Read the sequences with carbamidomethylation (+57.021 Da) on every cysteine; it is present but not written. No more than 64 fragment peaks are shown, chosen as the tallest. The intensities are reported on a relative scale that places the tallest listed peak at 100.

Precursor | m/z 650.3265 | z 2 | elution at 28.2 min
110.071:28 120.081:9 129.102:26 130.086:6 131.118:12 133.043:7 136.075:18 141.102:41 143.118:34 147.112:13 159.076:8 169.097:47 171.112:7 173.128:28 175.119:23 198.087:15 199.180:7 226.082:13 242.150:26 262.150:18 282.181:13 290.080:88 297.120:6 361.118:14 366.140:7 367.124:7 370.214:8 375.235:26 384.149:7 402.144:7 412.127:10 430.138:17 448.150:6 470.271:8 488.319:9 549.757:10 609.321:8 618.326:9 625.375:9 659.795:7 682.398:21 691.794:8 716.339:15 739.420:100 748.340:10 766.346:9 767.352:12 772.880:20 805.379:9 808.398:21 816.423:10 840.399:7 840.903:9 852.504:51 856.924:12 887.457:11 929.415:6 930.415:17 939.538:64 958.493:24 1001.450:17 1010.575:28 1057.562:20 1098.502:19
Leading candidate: (+43.01)-N(+0.98)MASLGGHIISR
ID confidence: secure, 99%
Close rivals: nothing close
Error: -1.3 ppm; Intensity explained: 48%; Bond coverage: 10 of 11; Observed mass: 1298.638 Da; Order not shown by the fragments: N1-M2
Assignments: imm(H) (110.071), internal LG-CO (143.118), internal AS (159.076), internal LG (171.112), y(1) (175.119), y(2) (262.150), b(2) (290.080), b(3) (361.118), y(7)++ (370.214), y(3) (375.235), b(4)-H2O (430.138), b(4) (448.150), y(9)++ (470.271), y(4) (488.319), y(5) (625.375), y(6) (682.398), y(7) (739.420), y(8) (852.504), y(9) (939.538), y(10) (1010.575)

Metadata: The material is from Homo sapiens. The sample: clinical group: histologically normal; time: adult; material: liver; extract: SDS-PAGE gel protein fractionation; method: gel fractionation, LTQ Orbitrap Velos; fraction: 22. For digestion, trypsin was used. Fragmentation was done with HCD.